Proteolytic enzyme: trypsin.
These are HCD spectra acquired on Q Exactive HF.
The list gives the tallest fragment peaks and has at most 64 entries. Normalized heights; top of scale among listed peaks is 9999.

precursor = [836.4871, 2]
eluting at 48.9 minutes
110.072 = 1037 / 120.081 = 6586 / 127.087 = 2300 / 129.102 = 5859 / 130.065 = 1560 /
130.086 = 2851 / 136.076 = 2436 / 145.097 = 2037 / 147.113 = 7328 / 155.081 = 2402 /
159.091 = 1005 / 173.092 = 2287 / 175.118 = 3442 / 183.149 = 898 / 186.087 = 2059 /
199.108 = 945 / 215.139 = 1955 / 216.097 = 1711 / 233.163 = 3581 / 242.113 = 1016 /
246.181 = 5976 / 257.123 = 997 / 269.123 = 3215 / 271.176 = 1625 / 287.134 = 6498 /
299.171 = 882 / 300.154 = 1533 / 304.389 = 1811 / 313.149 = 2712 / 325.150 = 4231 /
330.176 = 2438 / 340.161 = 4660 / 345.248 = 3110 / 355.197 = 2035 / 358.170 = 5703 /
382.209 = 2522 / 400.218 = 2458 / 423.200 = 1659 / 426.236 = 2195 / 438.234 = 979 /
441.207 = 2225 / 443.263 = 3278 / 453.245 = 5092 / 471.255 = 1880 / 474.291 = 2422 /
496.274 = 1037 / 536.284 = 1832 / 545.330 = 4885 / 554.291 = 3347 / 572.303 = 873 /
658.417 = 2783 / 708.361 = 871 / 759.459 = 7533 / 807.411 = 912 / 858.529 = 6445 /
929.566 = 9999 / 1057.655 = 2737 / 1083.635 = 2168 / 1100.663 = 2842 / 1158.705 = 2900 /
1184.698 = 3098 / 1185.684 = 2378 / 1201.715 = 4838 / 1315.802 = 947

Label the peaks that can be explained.
y1-H2O at 129.102, y1-NH3 at 130.086, a2 at 145.097, y1 at 147.113, b2-H2O at 155.081, b2 at 173.092, internal GGA at 186.087, internal LT at 215.139, internal TGG at 216.097, y2 at 246.181, b4-H2O at 269.123, b4 at 287.134, internal GGAL at 299.171, internal AEV at 300.154, a5 at 330.176, b5-H2O at 340.161, y3 at 345.248, b5 at 358.170, a6 at 443.263, b6-H2O at 453.245, b6 at 471.255, y4 at 474.291, y5 at 545.330, b7-H2O at 554.291, b7 at 572.303, y6 at 658.417, y7 at 759.459, y8 at 858.529, y9 at 929.566, y10-NH3 at 1083.635, y10 at 1100.663, y11 at 1201.715

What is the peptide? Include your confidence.
ATGGALTK[Carbamyl]AVTLAEVVK
Posterior probability: 90%

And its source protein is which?
DNA/RNA-binding protein Alba-like domain-containing protein (PCOR1329_LOCUS14942, A0ABN9QU43, Prorocentrum cordatum), residues 52 to 68.